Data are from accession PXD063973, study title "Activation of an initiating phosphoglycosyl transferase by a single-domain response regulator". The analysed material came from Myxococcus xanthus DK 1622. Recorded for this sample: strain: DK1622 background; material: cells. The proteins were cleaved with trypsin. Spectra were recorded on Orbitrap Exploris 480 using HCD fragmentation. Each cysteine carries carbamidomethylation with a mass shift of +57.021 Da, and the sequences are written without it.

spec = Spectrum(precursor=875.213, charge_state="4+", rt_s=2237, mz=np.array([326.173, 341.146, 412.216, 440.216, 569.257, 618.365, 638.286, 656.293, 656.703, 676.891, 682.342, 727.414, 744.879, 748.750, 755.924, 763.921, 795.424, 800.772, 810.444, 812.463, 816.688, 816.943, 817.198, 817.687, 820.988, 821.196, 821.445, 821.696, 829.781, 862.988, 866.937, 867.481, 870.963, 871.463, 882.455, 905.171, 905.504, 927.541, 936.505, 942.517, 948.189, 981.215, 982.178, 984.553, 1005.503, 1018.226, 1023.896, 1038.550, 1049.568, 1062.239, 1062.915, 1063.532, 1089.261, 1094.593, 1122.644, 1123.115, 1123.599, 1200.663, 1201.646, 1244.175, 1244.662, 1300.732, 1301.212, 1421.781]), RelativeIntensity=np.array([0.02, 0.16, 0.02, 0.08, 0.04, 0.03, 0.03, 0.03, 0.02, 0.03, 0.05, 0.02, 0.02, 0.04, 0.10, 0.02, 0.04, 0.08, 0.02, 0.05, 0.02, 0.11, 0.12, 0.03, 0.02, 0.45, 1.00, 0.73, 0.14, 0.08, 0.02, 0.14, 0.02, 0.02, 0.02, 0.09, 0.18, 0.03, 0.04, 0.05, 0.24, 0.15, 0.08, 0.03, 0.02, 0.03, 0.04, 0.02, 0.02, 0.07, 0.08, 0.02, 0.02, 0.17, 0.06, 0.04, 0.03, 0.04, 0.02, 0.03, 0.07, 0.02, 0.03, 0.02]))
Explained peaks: 341.146 internal-PDQ | 440.216 internal-PDQV | 569.257 internal-PDQVE | 618.365 y17+++ | 638.286 b6-H2O | 656.293 b6 | 656.703 y18+++ | 676.891 y12++ | 682.342 internal-PDQVEL | 727.414 y13++ | 748.750 y20+++ | 755.924 y14++ | 800.772 y22+++ | 812.463 y15++ | 821.196 y30++++ | 821.445 y30++++ isotope | 821.696 y30++++ 2nd isotope | 829.781 y23+++ | 862.988 y16++ | 867.481 y24+++ | 870.963 precursor-NH3++++ | 905.171 y25+++ | 905.504 y25+++ isotope | 948.189 y26+++ | 981.215 y27+++ | 984.553 y18++ | 1023.896 y28+++ | 1062.239 y29+++ | 1094.593 y30+++ | 1200.663 y22++ | 1244.175 y23++ | 1300.732 y24++ | 1421.781 y26++
Best match: SEPDQVELLSGVFEDKTLGTPIAAIVRNTNQR
Confidence: 0.50
Other contenders: SEPDQVEILSGVFEDKTLGTPIAAIVRNTNQR - 0.50
Mass alone cannot separate the I and L versions.
Neutral mass: 3496.823 Da